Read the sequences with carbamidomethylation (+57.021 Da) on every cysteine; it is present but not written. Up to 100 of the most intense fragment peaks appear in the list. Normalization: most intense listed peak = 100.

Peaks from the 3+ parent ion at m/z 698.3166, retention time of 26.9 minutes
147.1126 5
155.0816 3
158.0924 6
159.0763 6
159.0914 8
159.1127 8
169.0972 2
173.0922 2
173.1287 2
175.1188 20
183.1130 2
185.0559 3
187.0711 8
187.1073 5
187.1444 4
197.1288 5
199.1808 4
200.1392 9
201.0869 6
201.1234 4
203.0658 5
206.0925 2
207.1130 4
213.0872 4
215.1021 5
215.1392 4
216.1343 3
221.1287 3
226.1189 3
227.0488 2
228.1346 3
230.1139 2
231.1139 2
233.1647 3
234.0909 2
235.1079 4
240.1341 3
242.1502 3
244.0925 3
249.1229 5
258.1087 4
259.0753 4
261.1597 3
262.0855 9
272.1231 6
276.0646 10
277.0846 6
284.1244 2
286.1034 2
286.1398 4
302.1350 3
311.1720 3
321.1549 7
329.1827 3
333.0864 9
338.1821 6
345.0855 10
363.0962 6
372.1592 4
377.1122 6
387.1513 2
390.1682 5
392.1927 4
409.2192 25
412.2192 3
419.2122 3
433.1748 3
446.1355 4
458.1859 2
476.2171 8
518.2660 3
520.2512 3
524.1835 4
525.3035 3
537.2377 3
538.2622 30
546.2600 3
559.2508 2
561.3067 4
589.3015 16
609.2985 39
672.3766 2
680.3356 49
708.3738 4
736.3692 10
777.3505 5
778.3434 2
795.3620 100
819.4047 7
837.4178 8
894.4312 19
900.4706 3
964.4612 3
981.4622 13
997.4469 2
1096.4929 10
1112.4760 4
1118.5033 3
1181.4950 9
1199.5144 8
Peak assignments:
y1: 175.1188
y2: 338.1821
y3: 409.2192
y4: 538.2622
y5: 609.2985
y6: 680.3356
y7: 795.3620
y8: 894.4312
y9: 981.4622
y10: 1096.4929
b2: 200.1392
b3: 329.1827
b4: 476.2171
b5: 589.3015
b6: 736.3692
b7: 837.4178
b7++: 419.2122
b8: 997.4469
b9: 1112.4760
b10: 1199.5144
b14++: 778.3434
y1-NH3: 158.0924
y2-NH3: 321.1549
y3-NH3: 392.1927
y4-H2O: 520.2512
y7-H2O: 777.3505
b2-NH3: 183.1130
b3-H2O: 311.1720
b4-CH4SO: 412.2192
b5-CH4SO: 525.3035
b7-H2O: 819.4047
b10-H2O: 1181.4950
a5: 561.3067
a6: 708.3738
internal DA-CO: 159.0763
internal SV-CO: 159.1127
internal SV-H2O: 169.0972
internal AE-CO: 173.0922
internal DS-H2O: 185.0559
internal DA: 187.0711
internal SV: 187.1073
internal AE: 201.0869
internal DS: 203.0658
internal AY-CO: 207.1130
internal VD: 215.1021
internal FT-CO: 221.1287
internal FT-H2O: 231.1139
internal IF-CO: 233.1647
internal TC-CO: 234.0909
internal AY: 235.1079
internal FT: 249.1229
internal DAA: 258.1087
internal EM[Oxidation]-H2O: 259.0753
internal IF: 261.1597
internal TC: 262.0855
internal AAE: 272.1231
internal CD: 276.0646
internal EM[Oxidation]: 277.0846
internal DSV-H2O: 284.1244
internal VDA: 286.1398
internal DSV: 302.1350
internal CDS-H2O: 345.0855
internal CDS: 363.0962
internal EM[Oxidation]I-H2O: 372.1592
internal TCD: 377.1122
internal DAAE: 387.1513
internal EM[Oxidation]I: 390.1682
internal KEM[Oxidation]I: 518.2660
internal FTCD: 524.1835
internal EM[Oxidation]IF: 537.2377
Possible peptides:
1. AKEM[Oxidation]IFTCDSVDAAEAYR, 99%
Modifications: oxidation on M4 | Intensity explained: 86%

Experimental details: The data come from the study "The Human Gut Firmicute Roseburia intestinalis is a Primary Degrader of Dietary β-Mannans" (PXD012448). Sample species: Roseburia intestinalis L1-82. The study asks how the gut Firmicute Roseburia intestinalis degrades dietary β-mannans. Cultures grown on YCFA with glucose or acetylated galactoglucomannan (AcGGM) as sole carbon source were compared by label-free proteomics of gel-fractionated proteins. The sample: strain: L1-82; genome: PRJNA30005; medium: YCFA with 0.5% glucose; time: mid-exponential phase. Digestion: trypsin. Instrument = Q Exactive; fragmentation = HCD.